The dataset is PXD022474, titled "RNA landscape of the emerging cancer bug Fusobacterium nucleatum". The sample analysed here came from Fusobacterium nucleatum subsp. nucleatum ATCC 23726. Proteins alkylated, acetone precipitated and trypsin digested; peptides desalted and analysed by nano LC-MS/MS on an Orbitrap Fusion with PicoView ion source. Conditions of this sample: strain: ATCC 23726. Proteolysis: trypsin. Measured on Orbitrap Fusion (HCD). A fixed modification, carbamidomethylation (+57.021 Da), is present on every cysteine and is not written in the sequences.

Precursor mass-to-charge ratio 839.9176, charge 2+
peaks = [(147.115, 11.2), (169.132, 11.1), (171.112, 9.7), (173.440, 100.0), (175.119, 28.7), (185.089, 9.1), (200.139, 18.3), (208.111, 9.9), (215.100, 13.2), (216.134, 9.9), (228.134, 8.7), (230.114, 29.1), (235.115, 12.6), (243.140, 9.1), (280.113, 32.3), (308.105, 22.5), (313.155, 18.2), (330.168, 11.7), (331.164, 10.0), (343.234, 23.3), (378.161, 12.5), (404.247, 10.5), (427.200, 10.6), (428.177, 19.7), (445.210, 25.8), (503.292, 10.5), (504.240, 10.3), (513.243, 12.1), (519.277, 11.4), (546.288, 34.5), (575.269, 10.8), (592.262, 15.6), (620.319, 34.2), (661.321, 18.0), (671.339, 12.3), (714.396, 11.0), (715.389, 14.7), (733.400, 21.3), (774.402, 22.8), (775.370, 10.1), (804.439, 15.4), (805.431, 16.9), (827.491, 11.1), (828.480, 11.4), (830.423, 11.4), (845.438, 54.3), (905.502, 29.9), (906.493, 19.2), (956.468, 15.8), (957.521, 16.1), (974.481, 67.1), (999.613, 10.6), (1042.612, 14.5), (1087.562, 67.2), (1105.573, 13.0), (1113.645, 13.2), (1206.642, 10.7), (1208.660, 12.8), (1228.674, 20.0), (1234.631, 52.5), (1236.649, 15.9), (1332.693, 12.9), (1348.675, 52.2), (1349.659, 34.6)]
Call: DSKNFLEALDELER, probability 99%
PTMs: none
Chemical formula: C72H115N19O27
Theoretical neutral mass: 1677.8210 Da
Precursor error: -0.2 ppm
Bonds covered: 9 of 13
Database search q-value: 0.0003
Protein match: Transcription termination/antitermination protein NusA (nusA, D5RDJ3)
Location: 5-18
Neutral mass: 1677.821 Da
What each peak is: 175.119 [y1] | 546.288 [y4] | 661.321 [y5] | 774.402 [y6] | 845.438 [y7] | 974.481 [y8] | 1087.562 [y9] | 1234.631 [y10] | 1348.675 [y11] | 331.164 [b3] | 445.210 [b4] | 956.468 [y8-H2O] | 313.155 [b3-H2O] | 427.200 [b4-H2O] | 428.177 [b4-NH3]